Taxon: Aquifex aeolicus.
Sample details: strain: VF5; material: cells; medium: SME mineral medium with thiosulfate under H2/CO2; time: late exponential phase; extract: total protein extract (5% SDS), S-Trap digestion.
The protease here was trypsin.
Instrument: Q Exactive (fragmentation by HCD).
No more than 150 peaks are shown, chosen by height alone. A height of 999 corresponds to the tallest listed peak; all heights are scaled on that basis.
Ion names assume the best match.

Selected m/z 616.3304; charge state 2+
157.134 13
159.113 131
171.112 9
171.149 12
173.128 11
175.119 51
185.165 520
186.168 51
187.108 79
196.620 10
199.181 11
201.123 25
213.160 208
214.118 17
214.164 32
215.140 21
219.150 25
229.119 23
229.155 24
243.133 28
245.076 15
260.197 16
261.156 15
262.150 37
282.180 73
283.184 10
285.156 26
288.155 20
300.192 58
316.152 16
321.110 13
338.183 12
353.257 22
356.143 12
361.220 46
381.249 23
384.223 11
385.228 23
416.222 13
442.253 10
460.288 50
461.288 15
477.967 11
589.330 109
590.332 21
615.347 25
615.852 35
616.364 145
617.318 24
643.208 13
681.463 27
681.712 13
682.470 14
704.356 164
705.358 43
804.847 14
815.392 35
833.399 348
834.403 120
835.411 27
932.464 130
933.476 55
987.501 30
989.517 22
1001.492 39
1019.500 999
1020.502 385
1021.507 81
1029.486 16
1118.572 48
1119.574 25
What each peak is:
175.119 → y1
262.150 → y2
361.220 → y3
460.288 → y4
589.330 → y5
704.356 → y6
833.399 → y7
932.464 → y8
1019.500 → y9
1118.572 → y10
213.160 → b2
300.192 → b3
815.392 → y7-H2O
1001.492 → y9-H2O
282.180 → b3-H2O
381.249 → b4-H2O
185.165 → a2
159.113 → internal-VS-CO
187.108 → internal-VS
201.123 → internal-VE-CO
229.119 → internal-VE
245.076 → internal-ED
316.152 → internal-SVE
186.168 → a2 isotope
214.164 → b2 isotope
283.184 → b3-H2O isotope
461.288 → y4 isotope
590.332 → y5 isotope
705.358 → y6 isotope
834.403 → y7 isotope
835.411 → y7 2nd isotope
933.476 → y8 isotope
1020.502 → y9 isotope
1021.507 → y9 2nd isotope
1119.574 → y10 isotope
Possible identities:
1. LVSVEDEVVSR [0.99]
Modified residues: none
Chemical formula: C52H90N14O20
Error: +0.5 ppm
Explained intensity: 84%
Bond coverage: 10 of 10
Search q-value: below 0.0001
Protein match: Fructose-1,6-bisphosphate aldolase class II (fba, O67396)
Taxon: Aquifex aeolicus
Residues whose order the peaks leave open: none